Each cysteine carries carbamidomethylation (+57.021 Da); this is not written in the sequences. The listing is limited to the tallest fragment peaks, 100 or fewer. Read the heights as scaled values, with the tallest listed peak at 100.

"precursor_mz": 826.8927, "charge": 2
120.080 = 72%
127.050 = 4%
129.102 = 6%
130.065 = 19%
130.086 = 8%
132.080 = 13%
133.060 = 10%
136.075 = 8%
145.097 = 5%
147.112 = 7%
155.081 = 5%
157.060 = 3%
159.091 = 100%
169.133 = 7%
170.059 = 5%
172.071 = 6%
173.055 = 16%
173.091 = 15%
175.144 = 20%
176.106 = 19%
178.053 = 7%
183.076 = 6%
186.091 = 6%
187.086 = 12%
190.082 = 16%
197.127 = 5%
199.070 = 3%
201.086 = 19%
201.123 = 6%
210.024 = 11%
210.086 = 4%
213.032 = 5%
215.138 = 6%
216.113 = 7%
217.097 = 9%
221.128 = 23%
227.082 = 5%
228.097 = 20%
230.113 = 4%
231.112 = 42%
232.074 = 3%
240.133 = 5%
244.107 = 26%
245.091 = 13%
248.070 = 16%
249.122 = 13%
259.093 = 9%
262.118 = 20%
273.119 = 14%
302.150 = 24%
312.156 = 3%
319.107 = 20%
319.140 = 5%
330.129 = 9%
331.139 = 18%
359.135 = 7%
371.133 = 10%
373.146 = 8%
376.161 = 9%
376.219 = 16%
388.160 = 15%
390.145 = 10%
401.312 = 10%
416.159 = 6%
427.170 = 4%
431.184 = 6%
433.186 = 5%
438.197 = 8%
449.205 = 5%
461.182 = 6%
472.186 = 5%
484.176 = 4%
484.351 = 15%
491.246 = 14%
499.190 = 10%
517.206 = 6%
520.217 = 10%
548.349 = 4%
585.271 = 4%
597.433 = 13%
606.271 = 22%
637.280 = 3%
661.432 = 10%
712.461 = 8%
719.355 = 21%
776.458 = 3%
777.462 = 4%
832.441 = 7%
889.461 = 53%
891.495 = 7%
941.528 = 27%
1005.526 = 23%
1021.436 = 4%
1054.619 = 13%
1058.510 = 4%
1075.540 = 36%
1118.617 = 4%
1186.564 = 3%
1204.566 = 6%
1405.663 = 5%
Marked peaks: 147.112 [y1 +K], 376.219 [y3 +TQ], 491.246 [y4 +D], 606.271 [y5 +D], 719.355 [y6 +L], 832.441 [y7 +L], 889.461 [y8 +G], 1075.540 [y9 +W], 249.122 [b2 +FT], 449.205 [b4 +AE], 129.102 [y1-H2O], 130.086 [y1-NH3], 1058.510 [y9-NH3], 1186.564 [y10-H2O], 231.112 [b2-H2O], 302.150 [b3-H2O], 221.128 [a2], 330.129 [internal AEE], 120.080 [immonium F], 159.091 [immonium W]
Best match: FTAEEWGLLDDTQK
ID confidence: very strong
Modified residues: none
Molecular formula: C74H109N17O26
Calculated mass: 1651.7730 Da
Explained intensity: 39%
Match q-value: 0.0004
From protein: RIKEN cDNA 1700020N01 gene (1700020N01Rik, Q8CF20)
Location: 22-35
Taxon: Mus musculus
Precursor neutral mass: 1651.771 Da

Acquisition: Species: Mus musculus. Recorded for this sample: strain: C57BL/6J; material: testis; time: 8 weeks of age; extract: calmodulin immunoprecipitation eluate. The protein sample was treated with trypsin for digestion. Data acquired on Q Exactive HF. These are deconvoluted peaks, so an ion of higher charge, the precursor included, can appear at its 1+ m/z.